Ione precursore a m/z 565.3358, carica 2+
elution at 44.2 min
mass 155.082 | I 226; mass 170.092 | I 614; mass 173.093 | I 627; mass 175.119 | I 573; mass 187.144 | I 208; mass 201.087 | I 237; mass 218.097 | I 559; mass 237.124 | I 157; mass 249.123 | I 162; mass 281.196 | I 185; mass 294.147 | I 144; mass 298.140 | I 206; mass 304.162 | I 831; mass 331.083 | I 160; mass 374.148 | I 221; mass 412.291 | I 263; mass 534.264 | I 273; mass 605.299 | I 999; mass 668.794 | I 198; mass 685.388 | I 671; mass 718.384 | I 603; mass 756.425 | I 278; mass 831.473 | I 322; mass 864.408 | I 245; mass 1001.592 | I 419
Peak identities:
y1 +R: 175.119
y6: 534.264
y7 +A: 605.299
y8 +L: 718.384
y9 +I: 831.473
y11 +GI: 1001.592
b4: 412.291
y7-H2O^2: 294.147
b3-H2O: 281.196
Call: KGIILAGGSGTR
Match probability: 0.99
Alternatives: none
Molecular formula: C48H88N16O15; Precursor mass error: -3.9 ppm; Explained intensity: 40%; From protein: Glucose-1-phosphate thymidylyltransferase (rmlA, Q9HU22); Protein positions: 4-15; Measured neutral mass: 1128.657 Da; Residues whose order the peaks leave open: G2-I3, G7-T11

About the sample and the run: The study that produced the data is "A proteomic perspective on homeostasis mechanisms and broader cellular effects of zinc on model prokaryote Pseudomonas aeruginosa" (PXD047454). The analysed material came from Pseudomonas aeruginosa PAO1. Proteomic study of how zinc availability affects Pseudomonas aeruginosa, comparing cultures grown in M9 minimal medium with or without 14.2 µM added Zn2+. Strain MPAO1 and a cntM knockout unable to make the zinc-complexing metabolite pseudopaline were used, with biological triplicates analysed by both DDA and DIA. Conditions of this sample: material: cells; medium: M9 minimal medium; time: 16 h (mid-log phase). The protein sample was treated with trypsin for digestion. Acquisition was done on Q Exactive.